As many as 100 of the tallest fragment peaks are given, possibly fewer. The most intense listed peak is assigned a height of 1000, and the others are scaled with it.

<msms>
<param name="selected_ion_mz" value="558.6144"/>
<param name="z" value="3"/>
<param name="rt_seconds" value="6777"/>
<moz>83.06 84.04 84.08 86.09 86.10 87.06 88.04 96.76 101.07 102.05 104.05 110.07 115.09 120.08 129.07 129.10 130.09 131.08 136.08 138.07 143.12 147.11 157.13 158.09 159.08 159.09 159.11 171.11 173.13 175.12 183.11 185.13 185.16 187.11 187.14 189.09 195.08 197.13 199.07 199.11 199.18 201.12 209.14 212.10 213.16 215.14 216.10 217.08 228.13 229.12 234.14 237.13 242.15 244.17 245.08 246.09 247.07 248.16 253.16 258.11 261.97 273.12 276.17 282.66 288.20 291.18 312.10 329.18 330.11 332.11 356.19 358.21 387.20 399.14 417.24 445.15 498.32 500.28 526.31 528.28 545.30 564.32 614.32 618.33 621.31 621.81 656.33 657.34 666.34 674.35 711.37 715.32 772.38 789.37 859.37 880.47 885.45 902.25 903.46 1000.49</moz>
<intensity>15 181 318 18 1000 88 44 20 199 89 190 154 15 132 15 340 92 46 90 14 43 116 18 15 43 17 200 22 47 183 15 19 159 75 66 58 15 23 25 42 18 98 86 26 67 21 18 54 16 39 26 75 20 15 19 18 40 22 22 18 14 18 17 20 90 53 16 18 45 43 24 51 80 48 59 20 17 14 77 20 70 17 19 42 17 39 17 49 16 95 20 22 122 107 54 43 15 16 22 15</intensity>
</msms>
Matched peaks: Imm-L/I (86.10), Imm-Q (101.07), Imm-M (104.05), y(1) (175.12), Imm-E-18 (84.04), b(6) (772.38), y(6) (789.37), y(5) (674.35), y(2) (288.20), Imm-E (102.05), b(4) (526.31), y(4) (545.30), y(3) (417.24), b(5) (657.34), Imm-D (88.04), b(2)-17 (253.16), y(4)-17 (528.28), b(5)^2 (329.18), y(5)-18 (656.33), a(4) (498.32), y(1)-17 (158.09), b(7) (885.45), b(8) (1000.49)
Best match: LRQQMDLDEQELR
P(correct): 0.99
Close rivals: nothing close
Modifications: none; Formula: C68H116N22O25S; Monoisotopic mass: 1672.8203 Da; Mass error: +0.7 ppm; Matched intensity: 41%; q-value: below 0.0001; From protein: Death domain-containing protein (TRIADDRAFT_24276, B3RVS2); Location: 669-681; Precursor neutral mass: 1672.821 Da; Residues the ladder does not order: L1-Q4

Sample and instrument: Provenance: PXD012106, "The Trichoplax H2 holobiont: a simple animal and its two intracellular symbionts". The sample was taken from Trichoplax sp. H2. Recorded for this sample: material: whole animals. Cleavage enzyme: trypsin. Fragmentation by HCD; spectra measured on Q Exactive.